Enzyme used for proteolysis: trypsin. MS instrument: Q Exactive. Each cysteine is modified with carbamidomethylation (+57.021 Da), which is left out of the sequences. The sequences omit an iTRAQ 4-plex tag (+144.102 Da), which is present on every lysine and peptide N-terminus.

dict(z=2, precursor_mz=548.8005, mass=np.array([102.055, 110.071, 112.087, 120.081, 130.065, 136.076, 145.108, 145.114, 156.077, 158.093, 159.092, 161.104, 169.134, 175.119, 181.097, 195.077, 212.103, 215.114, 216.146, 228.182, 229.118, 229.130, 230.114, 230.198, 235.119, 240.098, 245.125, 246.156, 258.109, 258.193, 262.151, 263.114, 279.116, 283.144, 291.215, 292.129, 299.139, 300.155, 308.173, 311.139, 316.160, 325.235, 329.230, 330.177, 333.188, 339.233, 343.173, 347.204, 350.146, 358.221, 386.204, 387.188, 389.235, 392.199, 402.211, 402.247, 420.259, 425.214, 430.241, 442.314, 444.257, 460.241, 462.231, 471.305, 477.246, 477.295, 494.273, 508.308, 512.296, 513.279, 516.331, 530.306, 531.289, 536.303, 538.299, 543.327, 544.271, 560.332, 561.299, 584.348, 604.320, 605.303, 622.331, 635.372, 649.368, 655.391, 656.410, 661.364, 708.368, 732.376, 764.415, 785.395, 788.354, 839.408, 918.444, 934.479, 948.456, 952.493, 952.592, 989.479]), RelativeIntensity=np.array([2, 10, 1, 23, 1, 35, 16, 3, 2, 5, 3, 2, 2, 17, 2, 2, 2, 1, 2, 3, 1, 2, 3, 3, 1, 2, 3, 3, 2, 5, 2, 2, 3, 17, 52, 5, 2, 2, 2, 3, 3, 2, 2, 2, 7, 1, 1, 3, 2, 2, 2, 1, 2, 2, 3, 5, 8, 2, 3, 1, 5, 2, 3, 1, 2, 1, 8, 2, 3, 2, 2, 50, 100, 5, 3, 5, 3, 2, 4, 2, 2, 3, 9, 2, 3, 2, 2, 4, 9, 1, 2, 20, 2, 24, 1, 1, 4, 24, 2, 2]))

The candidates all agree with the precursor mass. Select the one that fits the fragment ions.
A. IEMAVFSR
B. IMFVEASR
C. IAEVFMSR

Answer B: IMFVEASR. Matches among the b and y ions: 4 for A, 12 for B and 5 for C.

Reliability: 0.99
Peak labels: 175.119 is y1 +R, 262.151 is y2 +S, 333.188 is y3 +A, 462.231 is y4 +E, 561.299 is y5 +V, 708.368 is y6 +F, 839.408 is y7 +M, 258.193 is b1 +I, 389.235 is b2 +M, 536.303 is b3 +F, 635.372 is b4 +V, 764.415 is b5 +E, 158.093 is y1-NH3, 245.125 is y2-NH3, 316.160 is y3-NH3, 544.271 is y5-NH3, 230.198 is a1, 508.308 is a3, 102.055 is immonium E, 112.087 is immonium R-NH3, 120.081 is immonium F, 145.108 is tag ion